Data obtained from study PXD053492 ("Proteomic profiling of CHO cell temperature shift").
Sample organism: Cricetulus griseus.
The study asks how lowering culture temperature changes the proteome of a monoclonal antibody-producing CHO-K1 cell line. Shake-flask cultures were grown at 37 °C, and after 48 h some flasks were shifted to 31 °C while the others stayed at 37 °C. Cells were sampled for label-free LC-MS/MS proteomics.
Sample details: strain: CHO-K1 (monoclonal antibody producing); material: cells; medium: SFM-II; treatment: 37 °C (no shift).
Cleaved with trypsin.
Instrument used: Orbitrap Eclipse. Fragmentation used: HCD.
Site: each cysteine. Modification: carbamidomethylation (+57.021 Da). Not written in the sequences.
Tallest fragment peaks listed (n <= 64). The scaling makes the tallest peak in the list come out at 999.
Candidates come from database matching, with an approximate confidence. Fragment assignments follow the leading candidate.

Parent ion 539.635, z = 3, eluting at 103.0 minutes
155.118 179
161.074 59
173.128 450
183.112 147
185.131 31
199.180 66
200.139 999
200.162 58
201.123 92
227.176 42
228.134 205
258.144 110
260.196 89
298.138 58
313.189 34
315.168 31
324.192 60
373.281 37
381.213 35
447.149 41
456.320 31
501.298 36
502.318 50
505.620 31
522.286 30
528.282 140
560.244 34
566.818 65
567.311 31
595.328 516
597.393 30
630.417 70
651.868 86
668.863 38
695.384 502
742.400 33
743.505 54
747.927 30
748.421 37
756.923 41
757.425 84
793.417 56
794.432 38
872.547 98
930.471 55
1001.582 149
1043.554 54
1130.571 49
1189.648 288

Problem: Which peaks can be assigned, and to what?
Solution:
m/z 260.196: y2 +LK
m/z 373.281: y3 +I
m/z 502.318: y4 +E
m/z 630.417: y5 +K
m/z 743.505: y6 +I
m/z 872.547: y7 +E
m/z 1001.582: y8 +E
m/z 501.298: y8++
m/z 566.818: y9++ +M
m/z 1189.648: y10 +G
m/z 595.328: y10++
m/z 651.868: y11++ +I
m/z 695.384: y12++ +S
m/z 228.134: b2 +NI
m/z 315.168: b3 +S
m/z 298.138: b3-NH3
m/z 200.139: a2
m/z 173.128: internal IS-CO
m/z 183.112: internal IS-H2O
m/z 199.180: internal IL-CO
m/z 201.123: internal IS
m/z 227.176: internal IL
m/z 258.144: internal KE

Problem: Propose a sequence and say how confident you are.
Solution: NISIGMEEIKEILK
P(correct): 99%
Alternatives: none in contention

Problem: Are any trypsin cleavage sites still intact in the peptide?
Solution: The enzyme failed to cut after K10, giving a count of 1.

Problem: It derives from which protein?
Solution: Mixed lineage kinase domain-like (Mlkl, G3I373), residues 154 to 167.

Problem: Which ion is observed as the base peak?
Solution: Ion: a2. m/z: 200.139. Corresponds to the first 2 residues (NI), charge 1+, minus CO.